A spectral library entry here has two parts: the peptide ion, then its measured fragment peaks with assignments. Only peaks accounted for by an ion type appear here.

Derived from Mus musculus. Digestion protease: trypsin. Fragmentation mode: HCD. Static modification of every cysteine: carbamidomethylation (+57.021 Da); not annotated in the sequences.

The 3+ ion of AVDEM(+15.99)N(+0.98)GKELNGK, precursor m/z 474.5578
102.06   0.06 "immonium E"
129.10   0.19 "y1-H2O"
130.09   0.04 "y1-NH3"
143.12   1.00 "a2"
147.11   0.06 "y1"
171.11   0.19 "b2"
186.12   0.05 "y2-H2O"
204.13   0.10 "y2"
217.08   0.09 "internal DE-CO"
245.08   0.14 "internal DE"
301.15   0.02 "y3-NH3"
318.18   0.05 "y3"
373.21   0.06 "y7++"
374.10   0.02 "internal DEM(+15.99)-H2O"
392.11   0.05 "internal DEM(+15.99)"
430.73   0.04 "y8++"
431.26   0.06 "y4"
472.25   0.09 "y9-CH4SO++"
504.25   0.10 "y9++"
559.76   0.09 "y10-H2O++"
560.30   0.05 "y5"
568.77   0.05 "y10++"
594.28   0.14 "y11-CH4SO++"
617.28   0.05 "y11-H2O++"
626.28   0.23 "y11++"
745.42   0.17 "y7"
843.42   0.02 "y8-NH3"
860.45   0.20 "y8"
943.49   0.04 "y9-CH4SO"
Confidence: high, 99%